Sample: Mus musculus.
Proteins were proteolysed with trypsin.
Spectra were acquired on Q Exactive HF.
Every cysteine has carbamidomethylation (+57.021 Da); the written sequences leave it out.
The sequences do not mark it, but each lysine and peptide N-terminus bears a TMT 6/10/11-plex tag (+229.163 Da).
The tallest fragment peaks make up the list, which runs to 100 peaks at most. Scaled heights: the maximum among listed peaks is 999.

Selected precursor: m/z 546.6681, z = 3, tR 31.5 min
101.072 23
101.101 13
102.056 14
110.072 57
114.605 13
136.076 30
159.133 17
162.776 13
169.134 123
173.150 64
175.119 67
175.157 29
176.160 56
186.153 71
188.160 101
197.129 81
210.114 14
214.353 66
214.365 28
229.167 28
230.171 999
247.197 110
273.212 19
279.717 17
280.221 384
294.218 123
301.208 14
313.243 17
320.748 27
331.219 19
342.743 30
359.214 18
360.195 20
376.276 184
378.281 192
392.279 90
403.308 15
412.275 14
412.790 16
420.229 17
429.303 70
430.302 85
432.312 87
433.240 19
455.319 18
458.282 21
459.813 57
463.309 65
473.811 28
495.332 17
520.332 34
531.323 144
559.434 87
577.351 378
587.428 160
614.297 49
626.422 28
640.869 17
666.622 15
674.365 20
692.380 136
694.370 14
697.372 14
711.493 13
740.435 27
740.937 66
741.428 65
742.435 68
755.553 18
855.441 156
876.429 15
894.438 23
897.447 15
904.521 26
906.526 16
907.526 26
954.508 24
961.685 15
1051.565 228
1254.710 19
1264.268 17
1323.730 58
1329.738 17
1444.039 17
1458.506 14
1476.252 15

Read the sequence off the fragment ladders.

Precursor m/z 546.6681 at 3+ works out to 1636.982 Da neutral mass.

Take water plus a proton (19.018) as the start and read the y series from the C-terminus:
y1 376.276: +357.258 = K(+229.16)
y2 463.309: +87.033 = S
y3 520.332: +57.023 = G
y4 577.351: +57.019 = G
y5 692.380: +115.029 = D
y6 855.441: +163.061 = Y
y7 954.508: +99.067 = V
y8 1051.565: +97.057 = P
Difference between MH+ and the last y ion: 586.42 = K(+229.16) with the terminal +229.16

The matched peptide reads KPVYDGGSK and has a calculated mass of 1636.976 Da.

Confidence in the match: confident
Ions assigned:
tag ion 230.171
y4 577.351
y8 1051.565
y1 376.276
b1 587.428
y6 855.441
b5 2+ 531.323
y5 692.380
b1 2+ 294.218
b3 2+ 392.279
a1 559.434
y2 463.309
y3 520.332
immonium Y 136.076
b2 2+ 342.743
b4 2+ 473.811
y7 954.508
y5-H2O 674.365
int PVY 360.195
a3 755.553